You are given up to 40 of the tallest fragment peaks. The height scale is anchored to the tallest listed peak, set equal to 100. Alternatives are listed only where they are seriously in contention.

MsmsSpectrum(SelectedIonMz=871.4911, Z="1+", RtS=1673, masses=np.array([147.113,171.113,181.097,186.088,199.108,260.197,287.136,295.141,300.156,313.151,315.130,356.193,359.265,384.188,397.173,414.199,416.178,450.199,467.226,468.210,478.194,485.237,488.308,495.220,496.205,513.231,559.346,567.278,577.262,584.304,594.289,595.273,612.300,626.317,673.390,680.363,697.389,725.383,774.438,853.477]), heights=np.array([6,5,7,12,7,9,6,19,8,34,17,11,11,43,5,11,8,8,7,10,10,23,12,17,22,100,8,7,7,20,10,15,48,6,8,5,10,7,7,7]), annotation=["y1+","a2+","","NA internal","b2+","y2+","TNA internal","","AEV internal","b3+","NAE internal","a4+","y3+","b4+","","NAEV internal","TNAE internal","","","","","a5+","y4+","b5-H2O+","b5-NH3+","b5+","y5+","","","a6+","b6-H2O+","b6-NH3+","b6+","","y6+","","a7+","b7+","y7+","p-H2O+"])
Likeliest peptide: PTNAEVLK (confidence 99%)
PTMs: none; Theoretical neutral mass: 870.4811 Da; Precursor error: +3.1 ppm; Share of listed intensity explained: 85%; Bond coverage: 7 of 7; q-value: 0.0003; Measured neutral mass: 870.484 Da; Order not shown by the fragments: none

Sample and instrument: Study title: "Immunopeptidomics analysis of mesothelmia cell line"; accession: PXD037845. Sample: Homo sapiens. Undigested sample; no protease applied. Instrument: Orbitrap Fusion.